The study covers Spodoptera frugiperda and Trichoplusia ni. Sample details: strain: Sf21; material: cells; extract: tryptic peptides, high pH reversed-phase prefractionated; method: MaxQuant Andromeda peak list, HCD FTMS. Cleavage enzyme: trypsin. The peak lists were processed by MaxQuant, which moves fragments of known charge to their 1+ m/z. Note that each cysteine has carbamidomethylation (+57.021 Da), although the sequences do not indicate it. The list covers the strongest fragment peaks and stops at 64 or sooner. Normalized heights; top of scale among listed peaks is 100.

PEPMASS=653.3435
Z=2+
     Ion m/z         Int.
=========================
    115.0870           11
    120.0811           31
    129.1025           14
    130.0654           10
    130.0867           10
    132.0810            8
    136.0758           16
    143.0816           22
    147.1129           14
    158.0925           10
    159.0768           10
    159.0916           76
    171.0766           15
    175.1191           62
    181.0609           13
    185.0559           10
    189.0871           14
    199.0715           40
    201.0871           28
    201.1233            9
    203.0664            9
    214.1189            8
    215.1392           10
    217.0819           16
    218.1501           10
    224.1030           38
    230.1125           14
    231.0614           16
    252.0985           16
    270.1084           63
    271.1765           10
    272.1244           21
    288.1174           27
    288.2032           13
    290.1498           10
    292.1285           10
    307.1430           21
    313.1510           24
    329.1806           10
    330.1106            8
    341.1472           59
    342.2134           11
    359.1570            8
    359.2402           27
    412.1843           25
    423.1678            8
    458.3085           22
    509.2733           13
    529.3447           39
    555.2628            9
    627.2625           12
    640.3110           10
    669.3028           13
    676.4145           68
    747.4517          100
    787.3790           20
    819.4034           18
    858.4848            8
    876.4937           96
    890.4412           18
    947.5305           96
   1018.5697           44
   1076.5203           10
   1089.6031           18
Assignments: y_1 175.1191 | y_2 288.2032 | y_3 359.2402 | y_4 458.3085 | y_5 529.3447 | y_6 676.4145 | y_7 747.4517 | y_8 876.4937 | y_9 947.5305 | y_10 1018.5697 | y_11 1089.6031 | b_2 217.0819 | b_3 288.1174 | b_4 359.1570 | y_1-NH3 158.0925 | y_2-NH3 271.1765 | y_3-NH3 342.2134 | y_8-H2O 858.4848 | b_2-H2O 199.0715 | b_3-H2O 270.1084 | b_4-H2O 341.1472 | b_5-H2O 412.1843 | a_2 189.0871 | internal AA-CO 115.0870 | internal AA 143.0816 | internal SA 159.0768 | internal AE 201.0871 | internal AAA 214.1189 | internal SAA 230.1125 | internal AAE 272.1244 | internal AFA 290.1498 | Imm-F 120.0811
Top candidate: ESAAAEAFAVALR, 0.99
Mods: none
Molecular formula: C57H92N16O19
Share of listed intensity explained: 67%